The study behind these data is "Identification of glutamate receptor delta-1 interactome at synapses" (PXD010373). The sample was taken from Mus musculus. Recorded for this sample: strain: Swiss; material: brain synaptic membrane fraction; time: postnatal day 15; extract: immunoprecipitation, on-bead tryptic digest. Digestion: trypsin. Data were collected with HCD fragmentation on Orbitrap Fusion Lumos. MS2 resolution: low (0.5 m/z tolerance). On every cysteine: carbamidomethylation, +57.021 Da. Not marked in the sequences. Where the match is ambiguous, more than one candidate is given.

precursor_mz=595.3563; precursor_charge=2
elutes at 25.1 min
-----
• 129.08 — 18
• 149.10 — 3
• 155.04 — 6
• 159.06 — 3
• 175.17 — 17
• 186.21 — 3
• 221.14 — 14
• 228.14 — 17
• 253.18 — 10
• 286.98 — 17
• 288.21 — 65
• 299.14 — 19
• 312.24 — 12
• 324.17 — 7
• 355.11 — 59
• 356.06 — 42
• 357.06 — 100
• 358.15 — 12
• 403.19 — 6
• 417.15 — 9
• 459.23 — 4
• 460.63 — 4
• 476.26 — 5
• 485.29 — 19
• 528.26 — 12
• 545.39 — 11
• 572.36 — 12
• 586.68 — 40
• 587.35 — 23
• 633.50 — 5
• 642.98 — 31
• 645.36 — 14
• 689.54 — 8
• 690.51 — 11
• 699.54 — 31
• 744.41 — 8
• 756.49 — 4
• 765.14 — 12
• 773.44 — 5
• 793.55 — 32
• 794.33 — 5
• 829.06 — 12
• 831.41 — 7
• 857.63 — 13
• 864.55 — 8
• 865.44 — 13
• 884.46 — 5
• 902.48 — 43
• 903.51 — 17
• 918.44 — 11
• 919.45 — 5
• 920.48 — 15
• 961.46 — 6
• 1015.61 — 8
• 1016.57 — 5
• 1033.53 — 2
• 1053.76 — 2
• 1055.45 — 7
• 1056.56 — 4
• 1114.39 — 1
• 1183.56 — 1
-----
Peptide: LRFVEKEIR - 99%
PTMs: none
Molecular formula: C54H92N16O14
Mass error: +0.1 ppm
Explained intensity: 27%
Bonds covered: 4 of 8
Source protein: V-type proton ATPase 116 kDa subunit a 1 (Atp6v0a1, Q9Z1G4)
Position in protein: 65-73
Species: Mus musculus
Assigned peaks: y1 at 175.17 | y2 at 288.21 | y4 at 545.39 | y7 at 920.48 | b5 at 645.36 | b7 at 902.48 | b8 at 1015.61 | y4-NH3 at 528.26 | b2-NH3 at 253.18 | b7-H2O at 884.46 | y3 or b3 at 417.15 | parent-H2O++ at 586.68 | b8 iso1 at 1016.57